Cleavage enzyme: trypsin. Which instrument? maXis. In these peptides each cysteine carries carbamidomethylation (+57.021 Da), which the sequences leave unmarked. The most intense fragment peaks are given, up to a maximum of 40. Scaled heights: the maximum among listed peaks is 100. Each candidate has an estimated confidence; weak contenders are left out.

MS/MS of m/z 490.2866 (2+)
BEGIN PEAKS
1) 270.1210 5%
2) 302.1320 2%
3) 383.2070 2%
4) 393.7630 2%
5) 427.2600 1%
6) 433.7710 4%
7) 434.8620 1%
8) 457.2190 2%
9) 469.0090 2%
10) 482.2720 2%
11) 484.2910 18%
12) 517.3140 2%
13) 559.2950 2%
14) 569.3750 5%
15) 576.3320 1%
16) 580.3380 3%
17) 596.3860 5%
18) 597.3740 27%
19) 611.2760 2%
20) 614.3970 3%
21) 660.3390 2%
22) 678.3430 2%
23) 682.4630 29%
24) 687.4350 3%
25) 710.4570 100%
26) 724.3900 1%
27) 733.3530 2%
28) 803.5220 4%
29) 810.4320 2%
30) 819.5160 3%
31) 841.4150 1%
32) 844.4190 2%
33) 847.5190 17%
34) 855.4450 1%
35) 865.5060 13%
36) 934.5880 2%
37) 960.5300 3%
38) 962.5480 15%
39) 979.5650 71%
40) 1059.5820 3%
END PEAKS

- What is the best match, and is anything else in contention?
  VRVELLHN (0.98)

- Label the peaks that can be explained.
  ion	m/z
y2	270.1210
y3	383.2070
b4	484.2910
b5	597.3740
a6	682.4630
b6	710.4570
b7	847.5190

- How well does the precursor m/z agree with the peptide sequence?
  We calculate m/z 490.2878, so the error is -2.5 ppm.

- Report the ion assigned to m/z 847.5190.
  The identity of the m/z 847.5190 peak is b7: the first 7 residues (VRVELLH), charge 1+.

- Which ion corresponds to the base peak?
  That peak, m/z 710.4570, is b6: the first 6 residues (VRVELL), charge 1+.